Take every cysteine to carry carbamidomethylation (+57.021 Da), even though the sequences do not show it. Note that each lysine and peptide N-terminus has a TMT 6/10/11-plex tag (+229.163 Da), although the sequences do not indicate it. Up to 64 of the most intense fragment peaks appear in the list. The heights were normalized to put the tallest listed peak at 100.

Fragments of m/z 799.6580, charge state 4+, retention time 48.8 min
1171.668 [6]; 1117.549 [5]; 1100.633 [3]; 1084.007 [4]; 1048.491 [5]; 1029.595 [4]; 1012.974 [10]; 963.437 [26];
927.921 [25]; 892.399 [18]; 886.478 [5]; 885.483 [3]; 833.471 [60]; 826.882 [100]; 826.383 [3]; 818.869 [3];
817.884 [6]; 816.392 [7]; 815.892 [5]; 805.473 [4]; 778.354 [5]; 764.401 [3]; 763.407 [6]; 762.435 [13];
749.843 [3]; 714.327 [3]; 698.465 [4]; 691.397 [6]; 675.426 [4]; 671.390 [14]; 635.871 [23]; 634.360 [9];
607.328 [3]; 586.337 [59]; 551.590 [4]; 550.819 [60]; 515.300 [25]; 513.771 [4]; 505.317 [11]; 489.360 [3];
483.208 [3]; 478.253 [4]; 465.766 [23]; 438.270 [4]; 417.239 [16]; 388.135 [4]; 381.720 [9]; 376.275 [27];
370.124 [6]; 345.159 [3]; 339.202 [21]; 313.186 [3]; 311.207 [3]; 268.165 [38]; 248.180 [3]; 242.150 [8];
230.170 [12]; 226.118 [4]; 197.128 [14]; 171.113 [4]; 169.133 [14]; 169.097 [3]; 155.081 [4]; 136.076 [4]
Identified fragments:
m/z 376.28: y1 +K
m/z 505.32: y2 +E
m/z 634.36: y3 +E
m/z 763.41: y4 +E
m/z 714.33: y12 2+
m/z 749.84: y13 2+ +A
m/z 778.35: y14 2+ +G
m/z 826.88: y15 2+ +P
m/z 892.40: y16 2+ +M
m/z 927.92: y17 2+ +A
m/z 963.44: y18 2+ +A
m/z 1012.97: y19 2+ +V
m/z 1048.49: y20 2+ +A
m/z 1084.01: y21 2+ +A
m/z 691.40: b5
m/z 762.44: b6 +A
m/z 833.47: b7 +A
m/z 1029.60: b9 +PV
m/z 1100.63: b10 +A
m/z 1171.67: b11 +A
m/z 817.88: y15-H2O 2+
m/z 805.47: a7
m/z 155.08: PG internal
m/z 169.10: AP internal
m/z 169.13: PV-CO internal
m/z 171.11: VA internal
m/z 197.13: PV internal
m/z 226.12: PGA internal
m/z 242.15: VAA internal
m/z 268.17: APV internal
m/z 313.19: AAVA internal
m/z 339.20: AAPV internal
m/z 370.12: EEE-H2O internal
m/z 388.14: EEE internal
m/z 438.27: PVAAV internal
m/z 230.17: intact tag
Match: FGVSAAAPVAAVAAMPGAGGGEAAAEEEEK with a sodium ion in place of a proton (+21.982 Da) (unlocalised) - highly likely
Protein's organism: Oceanidesulfovibrio marinus
Measured neutral mass: 3194.603 Da

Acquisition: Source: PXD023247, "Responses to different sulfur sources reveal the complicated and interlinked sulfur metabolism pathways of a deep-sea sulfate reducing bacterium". Source species: Oceanidesulfovibrio marinus. Sample conditions: run type: fraction series; strain: CS1; material: cells. The enzyme used for digestion was trypsin. Note that the data were acquired on Q Exactive Plus with HCD fragmentation.